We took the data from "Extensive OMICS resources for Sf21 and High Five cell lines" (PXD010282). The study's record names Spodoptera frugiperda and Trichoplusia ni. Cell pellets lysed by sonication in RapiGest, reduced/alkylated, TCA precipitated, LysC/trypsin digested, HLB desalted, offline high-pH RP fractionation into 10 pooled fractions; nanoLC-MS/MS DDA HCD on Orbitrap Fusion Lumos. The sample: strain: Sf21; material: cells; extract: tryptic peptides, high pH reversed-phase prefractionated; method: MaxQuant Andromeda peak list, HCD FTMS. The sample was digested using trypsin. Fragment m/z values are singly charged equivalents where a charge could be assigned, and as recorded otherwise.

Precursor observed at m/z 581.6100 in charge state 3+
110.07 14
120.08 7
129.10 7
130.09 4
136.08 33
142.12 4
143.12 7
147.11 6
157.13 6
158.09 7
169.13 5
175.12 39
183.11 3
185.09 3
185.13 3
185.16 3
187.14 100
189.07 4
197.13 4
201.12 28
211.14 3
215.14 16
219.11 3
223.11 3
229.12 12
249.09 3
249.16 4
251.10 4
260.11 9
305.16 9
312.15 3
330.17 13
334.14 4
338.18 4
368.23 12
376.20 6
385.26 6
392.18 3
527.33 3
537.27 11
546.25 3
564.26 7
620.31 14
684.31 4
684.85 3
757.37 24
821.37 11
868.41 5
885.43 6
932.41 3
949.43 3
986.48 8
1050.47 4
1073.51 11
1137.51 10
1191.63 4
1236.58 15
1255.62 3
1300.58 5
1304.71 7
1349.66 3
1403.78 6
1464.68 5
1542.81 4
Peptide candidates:
#1 TLDIYSTQHM(ox)AQYR (very high, 99%)
Modifications: oxidation on M10; Calculated mass: 1741.8094 Da; Error: -0.7 ppm; Bond coverage: 11 of 13; From protein: Unconventional myosin ID (LOC118269231, A0A9R0D4S8); Position in protein: 52-65; Order not shown by the fragments: T1-L2, A11-Q12
Peak identities:
| m/z | ion |
|---|---|
| 110.07 | Imm-H |
| 136.08 | Imm-Y |
| 158.09 | y(1)-NH3 |
| 175.12 | y(1) |
| 187.14 | a(2) |
| 197.13 | b(2)-H2O |
| 201.12 | int(LD-CO) |
| 215.14 | b(2) |
| 223.11 | int(YS-CO) |
| 229.12 | int(LD) |
| 251.10 | int(YS) |
| 312.15 | b(3)-H2O |
| 330.17 | b(3) |
| 338.18 | y(2) |
| 392.18 | int(DIY) |
| 537.27 | y(4) |
| 620.31 | y(5)-CH4SO |
| 684.31 | y(5) |
| 757.37 | y(6)-CH4SO |
| 821.37 | y(6) |
| 885.43 | y(7)-CH4SO |
| 932.41 | y(7)-NH3 |
| 949.43 | y(7) |
| 986.48 | y(8)-CH4SO |
| 1050.47 | y(8) |
| 1073.51 | y(9)-CH4SO |
| 1137.51 | y(9) |
| 1236.58 | y(10)-CH4SO |
| 1300.58 | y(10) |
| 1349.66 | y(11)-CH4SO |
| 1464.68 | y(12)-CH4SO |